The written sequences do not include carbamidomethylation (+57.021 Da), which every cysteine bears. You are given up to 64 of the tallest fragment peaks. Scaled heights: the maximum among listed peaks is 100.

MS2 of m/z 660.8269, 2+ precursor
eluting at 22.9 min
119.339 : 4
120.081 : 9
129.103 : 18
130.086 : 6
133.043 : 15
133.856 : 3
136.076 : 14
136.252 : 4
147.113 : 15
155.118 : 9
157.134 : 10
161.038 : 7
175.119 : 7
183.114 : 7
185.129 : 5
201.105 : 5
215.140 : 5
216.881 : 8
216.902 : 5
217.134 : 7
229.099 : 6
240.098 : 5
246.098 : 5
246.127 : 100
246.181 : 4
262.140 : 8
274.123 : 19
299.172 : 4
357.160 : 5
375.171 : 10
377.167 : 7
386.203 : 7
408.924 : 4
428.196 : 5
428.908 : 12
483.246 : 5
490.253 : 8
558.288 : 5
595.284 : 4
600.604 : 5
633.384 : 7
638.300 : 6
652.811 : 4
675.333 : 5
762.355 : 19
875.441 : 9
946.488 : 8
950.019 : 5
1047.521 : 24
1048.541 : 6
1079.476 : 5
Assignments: y1-H2O+ 129.103 | y1-NH3+ 130.086 | a1+ 133.043 | y1+ 147.113 | internal AI-CO 157.134 | internal AI 185.129 | internal IT 215.140 | a2+ 246.127 | y2+ 262.140 | b2+ 274.123 | internal NAI 299.172 | b3-H2O+ 357.160 | b3+ 375.171 | y3+ 377.167 | internal AISN 386.203 | b4-H2O+ 428.196 | y4+ 490.253 | y6+ 675.333 | y7+ 762.355 | y8+ 875.441 | y9+ 946.488
Suggested sequence: CITAISNAIDDK
Probability correct: 99%
Calculated mass: 1319.6391 Da
Precursor mass error: +0.1 ppm
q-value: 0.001
Protein: Rab-GAP TBC domain-containing protein (H312_00421, A0A059F587)
Protein positions: 159-170
Order taken from the database: C1-I2, N7-A8

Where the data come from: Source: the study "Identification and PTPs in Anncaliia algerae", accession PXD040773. Taxon: Anncaliia algerae. Spores germinated 2 h at 20 °C; polar tubes sonicated and purified by centrifugation; proteins extracted (total SDS/DTT, SDS, or sequential SDS then DTT), trypsin digested; nano-LC C18, Q Exactive HF-X, data-dependent acquisition, Mascot search. Sample details: material: purified polar tubes from germinated spores; extract: 2.5% SDS extract. Enzymatic digestion was performed using trypsin. Peptide fragmentation: HCD.